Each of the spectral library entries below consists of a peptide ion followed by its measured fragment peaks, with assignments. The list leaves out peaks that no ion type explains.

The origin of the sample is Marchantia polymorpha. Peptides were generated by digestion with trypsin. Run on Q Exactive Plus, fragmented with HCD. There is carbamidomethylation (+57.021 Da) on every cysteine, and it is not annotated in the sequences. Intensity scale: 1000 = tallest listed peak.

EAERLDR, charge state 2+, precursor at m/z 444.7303
102.055: 186 = a1; 112.087: 147 = R-NH3 immonium; 158.092: 95 = y1-NH3;
173.092: 158 = a2; 175.119: 874 = y1; 183.076: 144 = b2-H2O;
201.086: 76 = b2; 273.119: 39 = y2-NH3; 280.169: 289 = y4 2+;
290.145: 116 = y2; 312.120: 27 = b3-H2O; 336.177: 36 = y5-NH3 2+;
344.690: 28 = y5 2+; 380.209: 370 = y6 2+; 403.229: 190 = y3;
435.725: 1000 = prec-H2O 2+; 468.220: 78 = b4-H2O; 486.232: 58 = b4;
542.306: 118 = y4-NH3; 581.303: 40 = b5-H2O; 671.346: 175 = y5-NH3;
696.333: 110 = b6-H2O; 714.340: 432 = b6; 742.384: 84 = y6-NH3
Conf.: 0.99

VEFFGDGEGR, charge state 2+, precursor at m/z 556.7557
102.055: 166 = E immonium; 120.081: 801 = F immonium; 175.119: 313 = y1;
201.123: 747 = a2; 229.118: 1000 = b2; 232.140: 161 = y2;
376.185: 126 = b3; 418.203: 416 = y4; 533.229: 107 = y5;
590.252: 798 = y6; 737.319: 547 = y7; 884.387: 889 = y8;
1013.428: 151 = y9
Conf.: 0.99

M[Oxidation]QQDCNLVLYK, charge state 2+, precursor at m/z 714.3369
101.071: 254 = Q immonium; 129.102: 437 = y1-H2O; 130.086: 226 = y1-NH3;
136.075: 284 = Y immonium; 147.112: 679 = y1; 212.103: 171 = b2-CH4SO;
259.074: 256 = b2-NH3; 276.101: 622 = b2; 310.175: 1000 = y2;
340.161: 158 = b3-CH4SO; 404.161: 268 = b3; 423.259: 863 = y3;
522.330: 311 = y4; 631.807: 134 = y10-H2O 2+; 682.331: 469 = prec-CH4SO 2+;
906.341: 157 = b7; 909.480: 178 = y7; 1024.510: 503 = y8;
1135.537: 289 = y9-NH3; 1152.571: 707 = y9
Conf.: 0.99

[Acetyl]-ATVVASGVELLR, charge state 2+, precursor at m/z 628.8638
171.112: 123 = int(VA); 173.128: 106 = int(TV-CO); 175.118: 218 = y1;
197.091: 138 = b2-H2O; 201.122: 131 = int(TV); 215.101: 264 = b2;
286.175: 175 = a3; 296.160: 507 = b3-H2O; 314.170: 739 = b3;
401.286: 80 = y3; 413.238: 374 = b4; 484.273: 135 = b5;
553.295: 58 = b6-H2O; 686.421: 232 = y6; 773.448: 555 = y7;
844.485: 1000 = y8; 943.552: 711 = y9
Conf.: 0.99